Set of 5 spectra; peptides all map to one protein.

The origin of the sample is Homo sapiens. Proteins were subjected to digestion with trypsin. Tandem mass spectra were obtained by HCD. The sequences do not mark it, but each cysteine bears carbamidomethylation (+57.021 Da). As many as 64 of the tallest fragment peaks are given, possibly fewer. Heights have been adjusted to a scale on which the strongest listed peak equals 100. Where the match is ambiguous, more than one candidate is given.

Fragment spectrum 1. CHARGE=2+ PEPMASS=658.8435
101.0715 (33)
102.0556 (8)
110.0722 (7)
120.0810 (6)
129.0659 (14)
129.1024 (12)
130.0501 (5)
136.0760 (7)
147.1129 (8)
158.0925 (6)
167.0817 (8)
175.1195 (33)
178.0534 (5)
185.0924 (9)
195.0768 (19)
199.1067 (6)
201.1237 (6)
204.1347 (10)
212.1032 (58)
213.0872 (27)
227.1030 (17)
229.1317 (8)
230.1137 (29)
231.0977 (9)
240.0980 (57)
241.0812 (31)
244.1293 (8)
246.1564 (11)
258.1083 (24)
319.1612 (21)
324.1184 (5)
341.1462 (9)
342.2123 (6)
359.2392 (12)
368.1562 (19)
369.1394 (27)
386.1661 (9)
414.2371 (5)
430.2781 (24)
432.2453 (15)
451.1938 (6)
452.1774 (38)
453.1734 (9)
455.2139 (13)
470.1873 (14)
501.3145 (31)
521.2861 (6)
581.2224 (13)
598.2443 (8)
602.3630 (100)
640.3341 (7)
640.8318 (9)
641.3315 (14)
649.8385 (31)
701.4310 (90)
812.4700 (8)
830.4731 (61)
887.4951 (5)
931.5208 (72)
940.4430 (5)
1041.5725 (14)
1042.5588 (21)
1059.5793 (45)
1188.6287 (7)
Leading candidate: QEQTEVTAALAR, 99%
Peak annotations: 101.0715 = a(1), 102.0556 = imm E, 158.0925 = y(1)-17, 175.1195 = y(1), 201.1237 = internal VT, 213.0872 = internal TE-18, 229.1317 = y(2)-17, 230.1137 = a(2), 231.0977 = internal TE, 240.0980 = b(2)-18, 241.0812 = b(2)-17, 244.1293 = internal TAA, 246.1564 = y(2), 258.1083 = b(2), 342.2123 = y(3)-17, 359.2392 = y(3), 368.1562 = b(3)-18, 369.1394 = b(3)-17, 386.1661 = b(3), 430.2781 = y(4), 470.1873 = b(4)-17, 501.3145 = y(5), 521.2861 = y(10)-18^2, 598.2443 = b(5)-18, 602.3630 = y(6), 649.8385 = prec-18^2, 701.4310 = y(7), 812.4700 = y(8)-18, 830.4731 = y(8), 931.5208 = y(9), 940.4430 = b(9)-18, 1041.5725 = y(10)-18, 1042.5588 = y(10)-17, 1059.5793 = y(10), 1188.6287 = y(11)

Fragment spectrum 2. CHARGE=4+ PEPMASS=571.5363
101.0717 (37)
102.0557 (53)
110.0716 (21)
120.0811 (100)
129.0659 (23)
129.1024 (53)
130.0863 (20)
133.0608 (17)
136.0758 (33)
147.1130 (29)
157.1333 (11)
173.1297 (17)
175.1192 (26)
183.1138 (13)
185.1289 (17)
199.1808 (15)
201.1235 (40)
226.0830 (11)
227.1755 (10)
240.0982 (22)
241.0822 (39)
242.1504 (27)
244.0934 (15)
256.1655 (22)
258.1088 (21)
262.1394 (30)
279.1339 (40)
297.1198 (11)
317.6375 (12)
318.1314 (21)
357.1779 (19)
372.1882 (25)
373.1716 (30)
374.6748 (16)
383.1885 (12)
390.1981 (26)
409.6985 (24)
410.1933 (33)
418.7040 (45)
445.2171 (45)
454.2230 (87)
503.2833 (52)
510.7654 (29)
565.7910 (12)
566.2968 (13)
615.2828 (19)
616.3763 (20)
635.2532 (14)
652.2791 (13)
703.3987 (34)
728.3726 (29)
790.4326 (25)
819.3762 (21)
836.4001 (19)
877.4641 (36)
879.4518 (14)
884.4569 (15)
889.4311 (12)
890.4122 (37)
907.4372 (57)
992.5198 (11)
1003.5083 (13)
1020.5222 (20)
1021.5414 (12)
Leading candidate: QHRDDLAALQEESSSLLQDK, 99%
Peak annotations: 101.0717 = a(1), 102.0557 = imm E, 110.0716 = imm H, 129.1024 = y(1)-18, 130.0863 = y(1)-17, 147.1130 = y(1), 157.1333 = internal LA-28, 173.1297 = internal SL-28, 183.1138 = internal SL-18, 185.1289 = internal LA, 199.1808 = internal LL-28, 201.1235 = internal SL, 227.1755 = internal LL, 240.0982 = internal QE-18, 242.1504 = internal LQ, 244.0934 = internal QD, 256.1655 = internal LAA, 258.1088 = internal QE, 262.1394 = y(2), 317.6375 = b(5)-18^2, 318.1314 = b(5)-17^2, 357.1779 = internal LQD, 372.1882 = y(3)-18, 373.1716 = y(3)-17, 374.6748 = b(6)-17^2, 383.1885 = b(6)^2, 390.1981 = y(3), 409.6985 = b(7)-18^2, 410.1933 = b(7)-17^2, 418.7040 = b(7)^2, 445.2171 = b(8)-18^2, 454.2230 = b(8)^2, 503.2833 = y(4), 510.7654 = b(9)^2, 565.7910 = b(10)-18^2, 566.2968 = b(10)-18^2 iso1, 635.2532 = b(5)-17, 652.2791 = b(5), 703.3987 = y(6), 790.4326 = y(7), 819.3762 = b(7)-17, 836.4001 = b(7), 877.4641 = y(8), 889.4311 = b(8)-18, 890.4122 = b(8)-17, 907.4372 = b(8), 1020.5222 = b(9)

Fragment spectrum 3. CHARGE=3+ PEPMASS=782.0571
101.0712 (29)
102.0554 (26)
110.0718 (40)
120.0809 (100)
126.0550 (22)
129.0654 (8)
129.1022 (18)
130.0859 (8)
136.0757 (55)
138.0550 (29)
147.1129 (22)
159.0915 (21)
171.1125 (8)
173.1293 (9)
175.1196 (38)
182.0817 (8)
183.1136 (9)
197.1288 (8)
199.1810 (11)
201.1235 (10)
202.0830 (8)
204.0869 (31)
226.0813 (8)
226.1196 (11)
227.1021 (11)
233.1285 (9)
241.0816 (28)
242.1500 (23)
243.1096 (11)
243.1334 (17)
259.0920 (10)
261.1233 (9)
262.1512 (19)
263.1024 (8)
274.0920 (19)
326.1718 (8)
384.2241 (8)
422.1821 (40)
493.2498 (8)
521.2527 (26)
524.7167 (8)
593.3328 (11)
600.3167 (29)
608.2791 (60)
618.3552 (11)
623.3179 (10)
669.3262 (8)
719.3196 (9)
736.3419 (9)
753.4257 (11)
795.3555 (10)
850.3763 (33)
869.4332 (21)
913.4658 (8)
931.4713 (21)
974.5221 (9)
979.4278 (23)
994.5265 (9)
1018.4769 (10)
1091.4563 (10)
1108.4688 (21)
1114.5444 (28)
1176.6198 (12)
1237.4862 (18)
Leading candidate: VGLNQQLLQLEEENQSVCSR, 99%
Peak annotations: 101.0712 = imm Q, 102.0554 = imm E, 129.1022 = a(2), 175.1196 = y(1), 262.1512 = y(2), 384.2241 = b(4), 422.1821 = y(3), 521.2527 = y(4), 608.2791 = y(5), 623.3179 = b(6)-17, 719.3196 = y(6)-17, 736.3419 = y(6), 753.4257 = b(7), 850.3763 = y(7), 979.4278 = y(8), 1108.4688 = y(9), 1114.5444 = y(19)-17^2

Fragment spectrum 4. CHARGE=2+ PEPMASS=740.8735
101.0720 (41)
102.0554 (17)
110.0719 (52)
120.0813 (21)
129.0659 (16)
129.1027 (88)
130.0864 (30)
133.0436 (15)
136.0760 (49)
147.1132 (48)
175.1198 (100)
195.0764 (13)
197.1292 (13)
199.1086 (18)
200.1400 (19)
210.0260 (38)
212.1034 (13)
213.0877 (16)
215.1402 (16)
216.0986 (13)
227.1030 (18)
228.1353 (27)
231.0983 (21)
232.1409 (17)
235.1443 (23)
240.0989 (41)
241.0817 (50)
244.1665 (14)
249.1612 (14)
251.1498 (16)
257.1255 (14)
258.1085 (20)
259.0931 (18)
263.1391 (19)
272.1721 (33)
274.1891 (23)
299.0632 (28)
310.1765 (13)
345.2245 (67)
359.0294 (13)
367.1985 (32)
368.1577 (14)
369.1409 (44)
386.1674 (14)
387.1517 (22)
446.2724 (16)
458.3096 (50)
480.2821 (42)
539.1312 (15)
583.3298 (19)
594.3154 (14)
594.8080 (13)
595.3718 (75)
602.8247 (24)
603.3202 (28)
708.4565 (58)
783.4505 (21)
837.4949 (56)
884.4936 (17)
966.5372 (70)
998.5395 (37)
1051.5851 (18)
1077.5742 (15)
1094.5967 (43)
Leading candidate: EEQQEELHLAVR, 99%
Peak annotations: 101.0720 = imm Q, 102.0554 = a(1), 110.0719 = imm H, 175.1198 = y(1), 231.0983 = a(2), 240.0989 = internal EQ-18, 241.0817 = b(2)-18, 251.1498 = internal LH, 257.1255 = internal QQ, 258.1085 = internal EQ, 259.0931 = b(2), 274.1891 = y(2), 345.2245 = y(3), 368.1577 = internal EQQ-18, 369.1409 = b(3)-18, 386.1674 = internal EQQ, 387.1517 = b(3), 458.3096 = y(4), 595.3718 = y(5), 602.8247 = y(10)-18^2, 603.3202 = y(10)-17^2, 708.4565 = y(6), 837.4949 = y(7), 966.5372 = y(8), 1077.5742 = y(9)-17, 1094.5967 = y(9)

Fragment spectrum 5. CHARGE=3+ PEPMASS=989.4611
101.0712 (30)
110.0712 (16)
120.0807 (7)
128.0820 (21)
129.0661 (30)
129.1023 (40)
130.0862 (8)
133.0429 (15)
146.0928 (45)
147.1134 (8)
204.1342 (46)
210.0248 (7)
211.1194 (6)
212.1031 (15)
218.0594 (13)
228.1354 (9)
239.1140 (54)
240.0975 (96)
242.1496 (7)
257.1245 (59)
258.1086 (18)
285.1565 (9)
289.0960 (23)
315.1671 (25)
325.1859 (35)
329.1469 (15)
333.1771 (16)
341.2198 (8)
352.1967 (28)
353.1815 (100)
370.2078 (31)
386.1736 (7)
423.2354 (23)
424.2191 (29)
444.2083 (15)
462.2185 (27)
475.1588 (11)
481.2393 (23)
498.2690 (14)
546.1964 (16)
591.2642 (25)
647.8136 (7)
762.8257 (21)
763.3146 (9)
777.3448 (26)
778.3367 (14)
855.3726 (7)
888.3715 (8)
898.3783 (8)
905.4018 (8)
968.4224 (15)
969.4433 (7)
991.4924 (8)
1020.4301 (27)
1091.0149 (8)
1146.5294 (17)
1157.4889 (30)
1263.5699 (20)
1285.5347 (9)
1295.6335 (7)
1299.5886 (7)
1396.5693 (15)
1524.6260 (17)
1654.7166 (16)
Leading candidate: QQLAGCQEAVNLLQQQHDQWEEEGK, 99%
Peak annotations: 101.0712 = a(1), 110.0712 = imm H, 129.0661 = internal AG, 129.1023 = y(1)-18, 130.0862 = y(1)-17, 133.0429 = imm C(cam), 147.1134 = y(1), 204.1342 = y(2), 218.0594 = internal GC, 228.1354 = internal NL, 239.1140 = b(2)-18, 240.0975 = b(2)-17, 242.1496 = internal QL, 257.1245 = b(2), 258.1086 = internal QE, 285.1565 = internal AVN, 289.0960 = internal CQ, 315.1671 = y(3)-18, 329.1469 = internal QEA, 333.1771 = y(3), 341.2198 = internal NLL, 352.1967 = b(3)-18, 353.1815 = b(3)-17, 370.2078 = b(3), 423.2354 = b(4)-18, 424.2191 = b(4)-17, 444.2083 = y(4)-18, 462.2185 = y(4), 475.1588 = internal GCQE, 481.2393 = b(5)-17, 498.2690 = b(5), 591.2642 = y(5), 762.8257 = y(12)-17^2, 777.3448 = y(6), 888.3715 = y(7)-17, 898.3783 = b(8)-17, 905.4018 = y(7), 968.4224 = b(9)-18, 1020.4301 = y(8), 1091.0149 = y(18)^2, 1146.5294 = y(19)-17^2, 1157.4889 = y(9), 1263.5699 = y(21)^2, 1285.5347 = y(10), 1396.5693 = y(11)-17, 1524.6260 = y(12)-17

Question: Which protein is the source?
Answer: Centrosome-associated protein CEP250 (CEP250, Q9BV73).